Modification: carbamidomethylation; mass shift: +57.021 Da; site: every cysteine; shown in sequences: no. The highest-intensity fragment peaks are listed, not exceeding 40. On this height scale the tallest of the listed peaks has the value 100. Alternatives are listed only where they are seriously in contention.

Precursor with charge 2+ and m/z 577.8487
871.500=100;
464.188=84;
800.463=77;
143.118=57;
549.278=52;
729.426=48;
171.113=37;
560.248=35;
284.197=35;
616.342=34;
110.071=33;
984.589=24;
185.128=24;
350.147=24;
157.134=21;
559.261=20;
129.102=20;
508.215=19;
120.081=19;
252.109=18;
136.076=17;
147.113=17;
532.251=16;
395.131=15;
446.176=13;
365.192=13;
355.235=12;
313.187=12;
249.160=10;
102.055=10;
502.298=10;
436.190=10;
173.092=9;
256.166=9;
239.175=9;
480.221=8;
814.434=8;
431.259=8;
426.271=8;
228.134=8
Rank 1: GIIAALNANGIK
Confidence: 99%
Modified residues: none; Chemical formula: C51H91N15O15; Calculated mass: 1153.6819 Da; Error: +0.8 ppm; Backbone bonds with an ion: 8 of 11; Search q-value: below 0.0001; Measured neutral mass: 1153.683 Da
Marked peaks:
| m/z | ion |
|---|---|
| 871.500 | y(9) |
| 800.463 | y(8) |
| 143.118 | a(2) |
| 729.426 | y(7) |
| 171.113 | b(2) |
| 284.197 | b(3) |
| 616.342 | y(6) |
| 984.589 | y(10) |
| 185.128 | int IA |
| 157.134 | int IA-CO |
| 129.102 | y(1)-H2O |
| 147.113 | y(1) |
| 355.235 | b(4) |
| 502.298 | y(5) |
| 256.166 | int IAA |
| 431.259 | y(4) |
| 426.271 | b(5) |
| 228.134 | int LN |

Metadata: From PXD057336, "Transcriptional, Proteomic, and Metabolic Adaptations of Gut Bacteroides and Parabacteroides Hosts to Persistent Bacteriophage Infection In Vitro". The sample was digested using trypsin. Acquisition details: instrument Orbitrap Exploris 480, fragmentation HCD.